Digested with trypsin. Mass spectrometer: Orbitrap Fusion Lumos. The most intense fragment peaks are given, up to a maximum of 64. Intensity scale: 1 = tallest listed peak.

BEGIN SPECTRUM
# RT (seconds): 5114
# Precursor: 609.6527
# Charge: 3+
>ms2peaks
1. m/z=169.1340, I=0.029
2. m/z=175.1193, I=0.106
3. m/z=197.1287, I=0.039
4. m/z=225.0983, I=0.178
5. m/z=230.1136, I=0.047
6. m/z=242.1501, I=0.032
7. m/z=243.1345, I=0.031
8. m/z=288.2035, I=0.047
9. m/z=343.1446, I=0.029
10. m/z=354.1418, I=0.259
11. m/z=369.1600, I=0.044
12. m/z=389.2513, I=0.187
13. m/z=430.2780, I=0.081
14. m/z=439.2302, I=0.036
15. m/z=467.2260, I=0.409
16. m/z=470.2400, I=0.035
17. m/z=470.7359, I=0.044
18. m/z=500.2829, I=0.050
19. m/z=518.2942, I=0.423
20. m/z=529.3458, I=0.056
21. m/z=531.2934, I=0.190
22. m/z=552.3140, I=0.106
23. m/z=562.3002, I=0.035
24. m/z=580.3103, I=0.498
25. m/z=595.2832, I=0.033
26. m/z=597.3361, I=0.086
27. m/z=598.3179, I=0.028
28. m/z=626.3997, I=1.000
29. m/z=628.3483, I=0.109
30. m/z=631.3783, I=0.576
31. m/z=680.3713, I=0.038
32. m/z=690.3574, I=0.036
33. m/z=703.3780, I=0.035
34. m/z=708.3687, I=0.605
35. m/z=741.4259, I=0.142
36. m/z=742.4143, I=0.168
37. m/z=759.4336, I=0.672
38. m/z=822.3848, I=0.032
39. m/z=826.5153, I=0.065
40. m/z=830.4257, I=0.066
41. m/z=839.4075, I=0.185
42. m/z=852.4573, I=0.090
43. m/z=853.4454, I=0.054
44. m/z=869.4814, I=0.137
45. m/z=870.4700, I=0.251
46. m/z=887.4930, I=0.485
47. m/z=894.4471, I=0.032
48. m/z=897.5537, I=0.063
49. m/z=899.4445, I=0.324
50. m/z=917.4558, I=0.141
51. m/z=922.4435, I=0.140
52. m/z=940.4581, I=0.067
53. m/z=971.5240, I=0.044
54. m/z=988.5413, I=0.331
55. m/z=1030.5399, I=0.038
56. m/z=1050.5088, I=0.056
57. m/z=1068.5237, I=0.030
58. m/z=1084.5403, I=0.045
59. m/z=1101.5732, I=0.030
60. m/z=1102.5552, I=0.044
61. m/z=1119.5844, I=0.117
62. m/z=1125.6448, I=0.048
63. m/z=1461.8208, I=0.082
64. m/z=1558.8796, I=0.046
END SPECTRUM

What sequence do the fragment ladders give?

Precursor m/z 609.6527, charge 3+, neutral mass 1825.936 Da.

y ladder, starting at 19.018 for water plus a proton, read from the C-terminus:
y1 175.1193: +156.1015 = R
y2 288.2035: +113.0842 = L/I
y3 389.2513: +101.0478 = T
y4 518.2942: +129.0429 = E
y5 631.3783: +113.0841 = L/I
y6 759.4336: +128.0553 = Q
y7 887.4930: +128.0594 = Q
y8 988.5413: +101.0483 = T
y9 1119.5844: +131.0431 = M
The whole peptide (MH+) lies 707.36 above the last y ion, matching unidentified residues

The b series is read from the N-terminus and starts from a proton (1.007):
b2 225.0983: +224.0910 = a gap that fits H + S (order open)
b3 354.1418: +129.0435 = E
b4 467.2260: +113.0842 = L/I
b5 580.3103: +113.0843 = L/I
b6 708.3687: +128.0584 = Q
b7 839.4075: +131.0388 = M
b8 940.4581: +101.0506 = T
b9 1068.5237: +128.0656 = Q

Result: <224.0910>ELLQMTQQLETLR, incomplete where a mass is shown. Any L could be I.

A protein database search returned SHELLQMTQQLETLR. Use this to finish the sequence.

SH accounts for the 224.0910 gap (calc. 224.091).
Total: 1825.936 Da calculated, 1825.936 Da from the precursor.

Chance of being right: 0.98
Assignments:
  175.1193 y1
  225.0983 b2
  230.1136 internal-TQ
  242.1501 internal-LQ
  243.1345 internal-EL
  288.2035 y2
  354.1418 b3
  389.2513 y3
  439.2302 a4
  467.2260 b4
  470.7359 b8²⁺
  500.2829 y4-H2O
  518.2942 y4
  552.3140 a5
  562.3002 b5-H2O
  580.3103 b5
  631.3783 y5
  680.3713 a6
  690.3574 b6-H2O
  708.3687 b6
  741.4259 y6-H2O
  742.4143 y6-NH3
  759.4336 y6
  822.3848 b7-NH3
  839.4075 b7
  869.4814 y7-H2O
  887.4930 y7
  922.4435 b8-H2O
  940.4581 b8
  971.5240 y8-NH3
  988.5413 y8
  1050.5088 b9-H2O
  1068.5237 b9
  1101.5732 y9-H2O
  1102.5552 y9-NH3
  1119.5844 y9
Apparently also in the isolation window: ATPPPPAAPMASIPVAAIR, 3+, precursor 610.01. Ions: y4 430.2780, y5 529.3458, y6 626.3997, b8 703.3780, y8 826.5153, y9 897.5537, y11 1125.6448, y15 1461.8208, y16 1558.8796